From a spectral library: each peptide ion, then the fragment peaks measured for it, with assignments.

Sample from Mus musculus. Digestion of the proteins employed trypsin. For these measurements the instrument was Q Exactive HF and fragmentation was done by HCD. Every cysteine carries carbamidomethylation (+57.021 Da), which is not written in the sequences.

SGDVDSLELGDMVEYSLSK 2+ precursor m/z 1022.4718
120.081 ... 37; 129.102 ... 38 y1-H2O
130.086 ... 26 y1-NH3; 136.075 ... 14 imm Y
147.112 ... 45 y1; 159.091 ... 12
171.112 ... 8; 175.118 ... 27
187.108 ... 7; 215.138 ... 14
221.076 ... 28; 228.134 ... 12
229.117 ... 8; 234.145 ... 11 y2
243.132 ... 23; 244.092 ... 10
244.128 ... 9; 249.072 ... 54
260.086 ... 50 b3; 260.195 ... 11
304.974 ... 43; 310.175 ... 9
331.158 ... 9; 342.129 ... 15
374.236 ... 12; 378.114 ... 100
398.129 ... 24; 413.166 ... 13
424.216 ... 8; 434.257 ... 9 y4
457.276 ... 9; 491.198 ... 29
511.210 ... 9; 597.319 ... 10 y5
604.271 ... 9; 610.266 ... 8
645.268 ... 8; 725.303 ... 9
736.840 ... 9; 793.383 ... 8
796.384 ... 11; 803.343 ... 8 b8
925.409 ... 9; 940.370 ... 8
941.379 ... 9; 956.466 ... 8 y8
981.937 ... 15; 982.441 ... 37
996.466 ... 43; 1071.426 ... 9
1109.550 ... 24; 1110.537 ... 11
1128.514 ... 33 y10; 1232.646 ... 9
1238.586 ... 10; 1241.596 ... 11 y11
1325.622 ... 52; 1326.605 ... 27
1370.628 ... 14 y12; 1457.557 ... 10
1472.680 ... 30; 1473.684 ... 32
1474.661 ... 8; 1557.661 ... 11
Assignment confidence: 99%

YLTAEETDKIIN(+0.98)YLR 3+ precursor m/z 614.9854
120.081 ... 48; 129.102 ... 37
130.065 ... 8; 130.086 ... 12
136.075 ... 100 imm Y; 145.097 ... 12
147.113 ... 19; 155.118 ... 12
157.133 ... 29; 159.091 ... 21
164.118 ... 9; 173.092 ... 27
173.128 ... 9; 175.119 ... 44 y1
183.112 ... 14; 185.128 ... 14
199.108 ... 7; 200.139 ... 53
201.086 ... 11; 201.122 ... 14
209.139 ... 53; 215.138 ... 8
217.081 ... 7; 217.136 ... 8
227.103 ... 16; 228.134 ... 22
229.116 ... 14; 237.134 ... 32
245.076 ... 10; 249.159 ... 49 a2
259.091 ... 10; 271.175 ... 10 y2-NH3
277.152 ... 11 b2; 284.123 ... 15
288.202 ... 19 y2; 317.218 ... 14
341.217 ... 11; 349.206 ... 7
350.163 ... 8; 369.211 ... 7
374.171 ... 8; 397.206 ... 7
399.165 ... 7; 419.243 ... 16
424.092 ... 8; 451.265 ... 38 y3
530.276 ... 12; 543.313 ... 50
548.285 ... 25; 566.295 ... 24 y4
663.310 ... 25; 666.318 ... 8
679.379 ... 20 y5; 680.370 ... 8
729.392 ... 14; 762.374 ... 8
774.346 ... 8; 783.900 ... 10 y13²⁺
787.402 ... 9; 792.458 ... 15 y6
888.427 ... 7; 907.442 ... 10
1035.573 ... 8 y8; 1136.620 ... 7 y9
Assignment confidence: 99%

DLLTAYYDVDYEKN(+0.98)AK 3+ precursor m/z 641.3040
120.081 ... 18; 129.102 ... 28 y1-H2O
130.065 ... 2; 130.086 ... 8 y1-NH3
136.063 ... 2; 136.075 ... 71 imm Y
141.102 ... 6; 145.097 ... 9 int. TA-CO
147.112 ... 13 y1; 156.102 ... 4
159.077 ... 3 int. N(+0.98)A-CO; 159.091 ... 5
171.112 ... 3; 173.092 ... 8 int. TA
173.128 ... 3; 175.118 ... 11
183.113 ... 9; 187.070 ... 4 int. N(+0.98)A
187.107 ... 4 int. DV-CO; 187.144 ... 6 int. LT-CO
197.128 ... 13 int. LT-H2O; 200.139 ... 5 y2-H2O
201.088 ... 3; 201.123 ... 100 a2
207.112 ... 14 int. AY-CO; 211.107 ... 3 b2-H2O
215.102 ... 2 int. DV; 215.139 ... 10 int. LT
218.149 ... 21 y2; 225.123 ... 4
227.102 ... 3; 229.118 ... 42 b2
235.107 ... 8 int. AY; 240.134 ... 5 int. EK-H2O
251.102 ... 4 int. YD-CO; 258.144 ... 5 int. EK
268.165 ... 8; 279.096 ... 8 int. YD
299.138 ... 10 int. YY-CO; 300.118 ... 5
304.986 ... 3; 327.132 ... 4 int. YY
330.129 ... 2 int. DVD; 333.176 ... 15 y3
336.154 ... 7 int. TAY; 342.201 ... 4 b3
397.205 ... 4; 404.225 ... 3
425.238 ... 2 b4-H2O; 429.158 ... 6
442.158 ... 7 int. YYD; 443.255 ... 3
461.270 ... 7 y4; 536.235 ... 4 int. DYEK
651.258 ... 4; 750.320 ... 4
753.382 ... 6 y6; 865.357 ... 5
868.402 ... 10 y7; 967.469 ... 7 y8
1028.416 ... 4; 1082.491 ... 12 y9
1083.508 ... 8; 1245.562 ... 9 y10
Assignment confidence: 99%